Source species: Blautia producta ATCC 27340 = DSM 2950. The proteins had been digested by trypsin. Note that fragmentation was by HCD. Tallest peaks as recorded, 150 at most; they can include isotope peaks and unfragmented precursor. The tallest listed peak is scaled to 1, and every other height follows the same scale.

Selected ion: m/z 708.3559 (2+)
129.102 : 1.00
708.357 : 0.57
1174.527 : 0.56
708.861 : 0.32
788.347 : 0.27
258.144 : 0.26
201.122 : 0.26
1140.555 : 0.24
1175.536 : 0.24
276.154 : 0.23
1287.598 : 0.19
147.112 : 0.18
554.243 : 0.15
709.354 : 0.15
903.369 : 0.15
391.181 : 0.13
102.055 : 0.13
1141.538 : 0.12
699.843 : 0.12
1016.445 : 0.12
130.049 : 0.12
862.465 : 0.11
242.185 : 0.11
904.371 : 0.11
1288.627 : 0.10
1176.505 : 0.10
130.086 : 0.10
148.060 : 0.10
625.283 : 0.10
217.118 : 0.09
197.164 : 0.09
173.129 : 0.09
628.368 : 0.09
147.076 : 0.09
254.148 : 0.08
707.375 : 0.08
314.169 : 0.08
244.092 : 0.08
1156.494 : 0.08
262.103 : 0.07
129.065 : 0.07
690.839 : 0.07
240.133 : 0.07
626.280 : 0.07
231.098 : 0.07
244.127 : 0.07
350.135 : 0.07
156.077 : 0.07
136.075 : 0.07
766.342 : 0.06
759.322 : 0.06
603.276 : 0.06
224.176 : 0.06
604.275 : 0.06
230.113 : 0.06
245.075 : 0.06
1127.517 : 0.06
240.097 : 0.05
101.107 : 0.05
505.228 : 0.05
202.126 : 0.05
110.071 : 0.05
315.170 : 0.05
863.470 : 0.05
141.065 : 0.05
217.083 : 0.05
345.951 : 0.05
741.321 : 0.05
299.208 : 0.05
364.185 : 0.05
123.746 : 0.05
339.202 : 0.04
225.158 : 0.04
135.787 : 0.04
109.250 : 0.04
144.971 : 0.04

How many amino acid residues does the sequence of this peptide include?
12 residues.

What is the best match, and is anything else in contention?
KLGTIDYAYDEK
Confidence in the match: 99%
Not ruled out: none found

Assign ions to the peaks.
147.11 = y1; 276.15 = y2; 391.18 = y3; 554.24 = y4; 625.28 = y5; 788.35 = y6; 903.37 = y7; 1016.45 = y8; 1174.53 = y10; 1287.60 = y11; 242.19 = b2; 299.21 = b3; 628.37 = b6; 862.47 = b8; 1140.56 = b10; 129.10 = y1-H2O; 130.09 = y1-NH3; 258.14 = y2-H2O; 1156.49 = y10-H2O; 224.18 = b2-H2O; 225.16 = b2-NH3; 101.11 = a1; 699.84 = parent-NH3²⁺; 708.36 = parent²⁺; 217.08 = DE-CO internal; 245.08 = DE internal; 350.14 = DYA internal; 102.06 = E immonium; 136.08 = Y immonium; 708.86 = parent²⁺ isotope; 863.47 = b8 isotope; 904.37 = y7 isotope; 1175.54 = y10 isotope

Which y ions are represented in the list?
y1, y2, y3, y4, y5, y6, y7, y8, y10 and y11.

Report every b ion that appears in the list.
b2, b3, b6, b8 and b10.